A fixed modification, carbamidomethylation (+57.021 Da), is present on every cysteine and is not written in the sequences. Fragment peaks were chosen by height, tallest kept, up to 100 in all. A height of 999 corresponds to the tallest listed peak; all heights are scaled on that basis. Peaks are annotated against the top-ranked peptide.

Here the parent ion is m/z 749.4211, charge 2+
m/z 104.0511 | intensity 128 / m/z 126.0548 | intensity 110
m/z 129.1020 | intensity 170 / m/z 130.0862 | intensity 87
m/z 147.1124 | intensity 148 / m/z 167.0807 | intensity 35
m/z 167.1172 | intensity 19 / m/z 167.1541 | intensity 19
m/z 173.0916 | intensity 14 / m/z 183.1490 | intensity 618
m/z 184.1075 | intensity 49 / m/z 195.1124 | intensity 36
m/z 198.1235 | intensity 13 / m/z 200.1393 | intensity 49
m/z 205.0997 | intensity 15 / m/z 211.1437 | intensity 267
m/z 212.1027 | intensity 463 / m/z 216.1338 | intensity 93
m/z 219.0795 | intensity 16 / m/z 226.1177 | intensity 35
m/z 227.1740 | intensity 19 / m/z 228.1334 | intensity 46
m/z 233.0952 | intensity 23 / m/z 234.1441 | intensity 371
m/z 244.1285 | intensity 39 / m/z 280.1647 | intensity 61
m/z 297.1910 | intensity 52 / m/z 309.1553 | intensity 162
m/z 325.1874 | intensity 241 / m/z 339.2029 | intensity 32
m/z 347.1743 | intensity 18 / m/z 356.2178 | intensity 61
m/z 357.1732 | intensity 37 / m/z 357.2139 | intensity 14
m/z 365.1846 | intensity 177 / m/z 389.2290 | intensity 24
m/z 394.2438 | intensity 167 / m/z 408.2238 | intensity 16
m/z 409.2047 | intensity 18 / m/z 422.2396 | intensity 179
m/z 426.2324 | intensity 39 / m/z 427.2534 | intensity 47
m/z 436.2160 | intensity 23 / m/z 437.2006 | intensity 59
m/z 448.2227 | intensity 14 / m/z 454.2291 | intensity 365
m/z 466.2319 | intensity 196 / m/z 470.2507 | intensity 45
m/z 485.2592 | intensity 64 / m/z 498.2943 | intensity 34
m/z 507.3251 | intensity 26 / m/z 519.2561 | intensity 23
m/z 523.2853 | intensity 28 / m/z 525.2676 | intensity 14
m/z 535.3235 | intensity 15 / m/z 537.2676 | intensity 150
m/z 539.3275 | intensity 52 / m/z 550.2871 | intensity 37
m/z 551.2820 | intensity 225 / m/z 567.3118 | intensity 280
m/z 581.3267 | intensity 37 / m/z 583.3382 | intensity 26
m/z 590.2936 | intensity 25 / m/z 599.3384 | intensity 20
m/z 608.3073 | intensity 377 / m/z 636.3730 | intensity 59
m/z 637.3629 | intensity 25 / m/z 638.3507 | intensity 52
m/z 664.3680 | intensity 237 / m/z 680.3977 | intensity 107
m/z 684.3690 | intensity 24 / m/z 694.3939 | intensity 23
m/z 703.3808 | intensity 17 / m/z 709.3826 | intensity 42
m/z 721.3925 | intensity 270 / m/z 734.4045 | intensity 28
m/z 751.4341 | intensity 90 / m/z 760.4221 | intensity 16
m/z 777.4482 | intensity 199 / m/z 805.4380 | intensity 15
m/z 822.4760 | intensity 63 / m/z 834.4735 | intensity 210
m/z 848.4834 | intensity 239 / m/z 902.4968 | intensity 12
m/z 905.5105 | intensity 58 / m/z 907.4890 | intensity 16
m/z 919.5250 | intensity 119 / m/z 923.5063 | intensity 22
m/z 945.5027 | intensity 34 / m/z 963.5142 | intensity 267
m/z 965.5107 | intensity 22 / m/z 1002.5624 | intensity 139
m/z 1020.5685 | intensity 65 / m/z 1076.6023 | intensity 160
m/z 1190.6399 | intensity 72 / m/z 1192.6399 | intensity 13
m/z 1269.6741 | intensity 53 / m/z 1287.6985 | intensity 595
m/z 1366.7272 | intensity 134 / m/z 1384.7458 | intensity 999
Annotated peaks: 104.0511 -> imm. M, 129.1020 -> y1-H2O, 130.0862 -> y1-NH3, 147.1124 -> y1, 167.1172 -> internal-PP-CO, 173.0916 -> internal-AT, 183.1490 -> a2, 184.1075 -> internal-PN-CO, 195.1124 -> internal-PP, 200.1393 -> internal-NI-CO, 205.0997 -> internal-TM-CO, 211.1437 -> b2, 212.1027 -> internal-PN, 216.1338 -> y2-H2O, 219.0795 -> internal-MS, 226.1177 -> internal-AAT-H2O, 227.1740 -> internal-II, 228.1334 -> internal-NI, 233.0952 -> internal-TM, 234.1441 -> y2, 244.1285 -> internal-AAT, 309.1553 -> internal-PPN, 325.1874 -> internal-PNI, 347.1743 -> y3-H2O, 356.2178 -> internal-IEI, 357.1732 -> internal-NIE, 357.2139 -> internal-IAAT, 365.1846 -> y3, 394.2438 -> a4, 422.2396 -> b4, 427.2534 -> internal-EIIA, 448.2227 -> y4-H2O, 454.2291 -> internal-PNIE, 466.2319 -> y4, 507.3251 -> a5, 519.2561 -> y5-H2O, 535.3235 -> b5, 537.2676 -> y5, 551.2820 -> internal-PPNIE, 567.3118 -> internal-PNIEI, 590.2936 -> y6-H2O, 608.3073 -> y6, 636.3730 -> a6, 664.3680 -> b6, 680.3977 -> internal-PNIEII, 684.3690 -> y13-NH3++, 703.3808 -> y7-H2O, 721.3925 -> y7, 760.4221 -> b7-NH3, 777.4482 -> b7, 834.4735 -> y8, 945.5027 -> y9-H2O, 963.5142 -> y9, 1076.6023 -> y10, 1190.6399 -> y11, 1269.6741 -> y12-H2O, 1287.6985 -> y12, 1366.7272 -> y13-H2O, 1384.7458 -> y13
ID: LPPNIEIIAATMSK, probability 0.99
PTMs: none
Calculated mass: 1496.8273 Da
Precursor mass error: +0.3 ppm
Explained intensity: 83%
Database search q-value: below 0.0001
Organism: Schistosoma mansoni

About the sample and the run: The sample was obtained from Schistosoma mansoni. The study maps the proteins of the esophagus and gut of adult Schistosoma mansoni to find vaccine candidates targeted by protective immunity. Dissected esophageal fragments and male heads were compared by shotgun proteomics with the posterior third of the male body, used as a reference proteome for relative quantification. Conditions of this sample: material: male head; time: adult, 45 days after mouse infection; sex: male. The digestion used trypsin.